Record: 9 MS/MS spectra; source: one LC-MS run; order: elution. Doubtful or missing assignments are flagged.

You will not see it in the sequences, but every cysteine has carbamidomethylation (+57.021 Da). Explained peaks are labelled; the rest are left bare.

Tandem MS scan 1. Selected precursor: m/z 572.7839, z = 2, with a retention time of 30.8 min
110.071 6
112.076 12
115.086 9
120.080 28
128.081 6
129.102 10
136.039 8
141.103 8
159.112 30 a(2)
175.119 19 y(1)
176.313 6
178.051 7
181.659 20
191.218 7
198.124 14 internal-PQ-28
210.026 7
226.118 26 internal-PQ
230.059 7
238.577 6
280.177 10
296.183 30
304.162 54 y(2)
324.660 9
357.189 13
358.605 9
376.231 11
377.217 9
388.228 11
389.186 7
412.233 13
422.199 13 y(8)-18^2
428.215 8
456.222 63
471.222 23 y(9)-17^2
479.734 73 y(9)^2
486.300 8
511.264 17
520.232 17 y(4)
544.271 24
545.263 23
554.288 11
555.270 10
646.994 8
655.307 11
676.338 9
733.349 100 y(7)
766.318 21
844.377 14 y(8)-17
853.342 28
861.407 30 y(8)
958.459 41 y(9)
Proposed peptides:
* SVPQGGVTDER [very strong, 99%]
Calculated mass: 1143.5520 Da; Protein's organism: Mycobacterium tuberculosis; Residues the ladder does not order: S1-V2, G5-V7, T8-D9

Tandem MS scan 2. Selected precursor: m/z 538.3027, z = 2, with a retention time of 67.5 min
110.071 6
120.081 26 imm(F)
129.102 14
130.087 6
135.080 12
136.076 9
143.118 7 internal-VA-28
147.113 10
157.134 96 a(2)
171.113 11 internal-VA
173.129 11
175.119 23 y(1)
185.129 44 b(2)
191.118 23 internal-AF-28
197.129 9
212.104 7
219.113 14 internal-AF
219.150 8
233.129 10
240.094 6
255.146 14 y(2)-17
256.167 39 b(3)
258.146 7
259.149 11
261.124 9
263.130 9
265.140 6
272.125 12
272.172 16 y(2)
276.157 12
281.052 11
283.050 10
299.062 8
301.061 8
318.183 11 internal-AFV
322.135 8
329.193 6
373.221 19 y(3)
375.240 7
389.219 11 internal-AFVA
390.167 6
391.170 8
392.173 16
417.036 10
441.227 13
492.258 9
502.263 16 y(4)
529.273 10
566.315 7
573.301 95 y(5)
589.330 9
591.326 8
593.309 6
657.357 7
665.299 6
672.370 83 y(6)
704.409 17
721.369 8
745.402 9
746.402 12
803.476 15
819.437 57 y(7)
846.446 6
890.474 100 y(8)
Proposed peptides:
* AIAFVAETPR selected as M+1 [very strong, 99%]
Calculated mass: 1073.5869 Da; Protein's organism: Mycobacterium tuberculosis; Residues the ladder does not order: A1-I2

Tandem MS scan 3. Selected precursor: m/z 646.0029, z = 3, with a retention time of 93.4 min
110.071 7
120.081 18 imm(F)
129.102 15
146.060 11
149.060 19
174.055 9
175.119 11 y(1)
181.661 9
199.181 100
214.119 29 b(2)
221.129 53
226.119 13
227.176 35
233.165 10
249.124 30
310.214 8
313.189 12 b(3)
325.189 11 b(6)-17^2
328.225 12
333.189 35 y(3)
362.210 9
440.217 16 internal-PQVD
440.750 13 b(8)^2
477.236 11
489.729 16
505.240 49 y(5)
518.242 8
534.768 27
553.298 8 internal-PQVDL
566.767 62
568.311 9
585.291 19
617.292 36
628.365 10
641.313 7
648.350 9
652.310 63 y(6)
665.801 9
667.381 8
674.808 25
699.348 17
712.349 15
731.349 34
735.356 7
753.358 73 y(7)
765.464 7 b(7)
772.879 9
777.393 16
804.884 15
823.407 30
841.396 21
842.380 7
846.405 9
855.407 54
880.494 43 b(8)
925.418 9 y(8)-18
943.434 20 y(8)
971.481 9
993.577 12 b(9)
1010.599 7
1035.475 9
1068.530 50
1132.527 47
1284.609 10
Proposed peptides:
* VNVKPQVDLW[Trp->Kynurenin]TFGDTGR [strong, 90%]
Calculated mass: 1934.9850 Da; Protein's organism: Mycobacterium tuberculosis; Residues the ladder does not order: V1-N2, K4-V7, G13-D14, T15-G16

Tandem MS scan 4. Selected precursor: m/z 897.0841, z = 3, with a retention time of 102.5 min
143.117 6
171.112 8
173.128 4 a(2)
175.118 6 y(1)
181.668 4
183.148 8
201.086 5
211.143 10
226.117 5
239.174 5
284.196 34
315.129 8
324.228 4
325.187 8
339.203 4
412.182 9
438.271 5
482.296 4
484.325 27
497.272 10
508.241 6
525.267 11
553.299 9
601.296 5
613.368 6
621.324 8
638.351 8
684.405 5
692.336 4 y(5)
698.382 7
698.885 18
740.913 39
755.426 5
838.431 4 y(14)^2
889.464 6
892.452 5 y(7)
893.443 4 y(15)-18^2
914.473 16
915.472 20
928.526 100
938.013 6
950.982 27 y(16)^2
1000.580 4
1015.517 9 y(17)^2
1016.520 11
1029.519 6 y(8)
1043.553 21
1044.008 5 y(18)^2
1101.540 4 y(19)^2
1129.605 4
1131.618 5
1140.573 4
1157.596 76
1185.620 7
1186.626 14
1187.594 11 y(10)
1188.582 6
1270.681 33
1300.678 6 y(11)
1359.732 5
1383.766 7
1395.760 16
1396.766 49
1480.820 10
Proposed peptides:
* LSDGDDGEPQLFDLSAHTVW[Dioxidation]IGER [very weak, 35%]
* anything else [moderate, 65%]

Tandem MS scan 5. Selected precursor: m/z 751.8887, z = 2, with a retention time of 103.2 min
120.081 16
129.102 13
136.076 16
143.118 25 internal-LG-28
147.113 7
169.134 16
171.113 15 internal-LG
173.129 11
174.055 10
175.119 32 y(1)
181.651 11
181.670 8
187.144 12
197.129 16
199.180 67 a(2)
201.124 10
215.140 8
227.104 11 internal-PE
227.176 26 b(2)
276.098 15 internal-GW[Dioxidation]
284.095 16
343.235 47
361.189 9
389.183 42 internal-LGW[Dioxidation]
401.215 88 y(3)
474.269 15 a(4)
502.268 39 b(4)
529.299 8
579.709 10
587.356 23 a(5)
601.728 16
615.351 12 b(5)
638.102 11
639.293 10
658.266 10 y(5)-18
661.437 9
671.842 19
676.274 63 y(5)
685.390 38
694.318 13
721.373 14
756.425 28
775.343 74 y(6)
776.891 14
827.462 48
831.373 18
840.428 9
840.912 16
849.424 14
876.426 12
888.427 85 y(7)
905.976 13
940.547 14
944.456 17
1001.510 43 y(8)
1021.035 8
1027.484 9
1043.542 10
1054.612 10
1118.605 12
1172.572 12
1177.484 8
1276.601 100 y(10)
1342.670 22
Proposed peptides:
* LLGW[Dioxidation]LLVCDPER [strong, 90%]
Calculated mass: 1501.7599 Da; Protein's organism: Mycobacterium tuberculosis; Residues the ladder does not order: G3-W4, C8-D9, P10-E11

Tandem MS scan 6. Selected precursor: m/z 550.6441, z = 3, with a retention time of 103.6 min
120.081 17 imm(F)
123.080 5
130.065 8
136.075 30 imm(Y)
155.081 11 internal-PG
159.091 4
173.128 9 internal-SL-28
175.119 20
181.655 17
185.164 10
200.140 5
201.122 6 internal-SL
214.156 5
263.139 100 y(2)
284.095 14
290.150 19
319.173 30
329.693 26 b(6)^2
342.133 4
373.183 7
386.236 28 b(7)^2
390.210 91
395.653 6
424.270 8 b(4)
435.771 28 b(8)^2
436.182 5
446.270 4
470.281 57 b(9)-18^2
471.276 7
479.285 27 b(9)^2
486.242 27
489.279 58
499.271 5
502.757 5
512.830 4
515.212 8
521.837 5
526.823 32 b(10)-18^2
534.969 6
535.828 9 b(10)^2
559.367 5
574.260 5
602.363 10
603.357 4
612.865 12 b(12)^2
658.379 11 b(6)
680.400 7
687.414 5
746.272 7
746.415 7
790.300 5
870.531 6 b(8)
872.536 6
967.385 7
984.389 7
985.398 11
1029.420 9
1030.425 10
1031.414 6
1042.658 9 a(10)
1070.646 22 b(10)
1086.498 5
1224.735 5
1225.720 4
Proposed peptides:
* RPAVPHLVSLPGYPF [very strong, 99%]
Calculated mass: 1648.9089 Da; Protein's organism: Mycobacterium tuberculosis; Residues the ladder does not order: R1-V4, P5-H6, P11-G12, P14-F15

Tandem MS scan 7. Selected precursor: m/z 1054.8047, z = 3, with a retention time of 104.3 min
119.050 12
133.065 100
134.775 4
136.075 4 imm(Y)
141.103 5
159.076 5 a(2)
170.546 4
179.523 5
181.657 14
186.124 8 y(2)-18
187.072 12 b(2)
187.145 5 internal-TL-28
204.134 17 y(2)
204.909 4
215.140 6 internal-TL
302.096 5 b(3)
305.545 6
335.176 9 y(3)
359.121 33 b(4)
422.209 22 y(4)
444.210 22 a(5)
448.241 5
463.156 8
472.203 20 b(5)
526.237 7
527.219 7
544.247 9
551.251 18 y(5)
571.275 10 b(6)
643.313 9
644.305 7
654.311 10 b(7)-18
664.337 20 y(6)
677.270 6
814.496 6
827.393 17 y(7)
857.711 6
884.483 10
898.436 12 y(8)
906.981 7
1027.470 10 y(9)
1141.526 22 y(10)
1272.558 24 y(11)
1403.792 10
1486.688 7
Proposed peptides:
* DADGIVTLTMDDPSGSTNVMNEAYIESMGK selected as M+1 [very strong, 98%]
Calculated mass: 3160.3886 Da; Protein's organism: Mycobacterium tuberculosis; Residues the ladder does not order: D1-A2, T7-V19, G29-K30

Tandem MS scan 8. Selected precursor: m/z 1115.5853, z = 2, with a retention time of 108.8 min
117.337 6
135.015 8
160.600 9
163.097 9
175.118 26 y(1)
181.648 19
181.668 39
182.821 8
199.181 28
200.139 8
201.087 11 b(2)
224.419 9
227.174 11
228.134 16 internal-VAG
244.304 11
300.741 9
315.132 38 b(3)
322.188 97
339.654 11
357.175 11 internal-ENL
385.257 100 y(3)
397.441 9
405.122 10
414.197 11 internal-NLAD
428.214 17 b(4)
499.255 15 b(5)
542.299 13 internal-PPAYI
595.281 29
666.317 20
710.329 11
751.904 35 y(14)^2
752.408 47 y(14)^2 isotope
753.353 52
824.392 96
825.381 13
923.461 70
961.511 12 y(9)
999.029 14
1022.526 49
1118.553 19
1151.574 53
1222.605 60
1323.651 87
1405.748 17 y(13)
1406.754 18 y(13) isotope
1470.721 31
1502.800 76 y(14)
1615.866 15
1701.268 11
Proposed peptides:
* AENLADLPPAYIAVAGYDPLR selected as M+1 [very strong, 99%]
Calculated mass: 2228.1477 Da; Protein's organism: Mycobacterium tuberculosis; Residues the ladder does not order: A1-E2, D6-L7, P9-I12, A13-D18, P19-L20

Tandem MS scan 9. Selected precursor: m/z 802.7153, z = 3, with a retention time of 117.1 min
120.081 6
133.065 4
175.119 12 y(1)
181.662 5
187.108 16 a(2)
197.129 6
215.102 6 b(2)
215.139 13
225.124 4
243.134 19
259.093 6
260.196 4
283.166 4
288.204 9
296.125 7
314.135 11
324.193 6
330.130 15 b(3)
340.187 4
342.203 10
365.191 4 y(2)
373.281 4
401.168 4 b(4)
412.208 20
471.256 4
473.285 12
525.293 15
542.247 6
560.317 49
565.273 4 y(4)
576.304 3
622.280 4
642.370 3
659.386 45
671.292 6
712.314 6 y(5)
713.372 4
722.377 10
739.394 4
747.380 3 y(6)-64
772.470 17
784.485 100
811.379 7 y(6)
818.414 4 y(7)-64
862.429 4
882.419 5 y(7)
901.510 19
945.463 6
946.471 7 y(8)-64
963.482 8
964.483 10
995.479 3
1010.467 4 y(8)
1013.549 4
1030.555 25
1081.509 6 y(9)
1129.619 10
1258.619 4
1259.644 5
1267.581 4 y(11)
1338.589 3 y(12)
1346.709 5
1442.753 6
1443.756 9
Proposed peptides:
* DVDAPLETQVADAAQAVM[Oxidation]EAW[Trp->Kynurenin]R [weak, 40%]
* anything else [weak, 60%]

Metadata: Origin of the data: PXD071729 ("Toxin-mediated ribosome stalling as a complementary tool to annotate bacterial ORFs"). The sample material stems from Mycobacterium tuberculosis H37Rv. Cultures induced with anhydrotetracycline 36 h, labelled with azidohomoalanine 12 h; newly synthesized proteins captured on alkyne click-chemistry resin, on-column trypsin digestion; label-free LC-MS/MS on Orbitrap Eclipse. The sample was digested using trypsin. Instrument: Orbitrap Eclipse.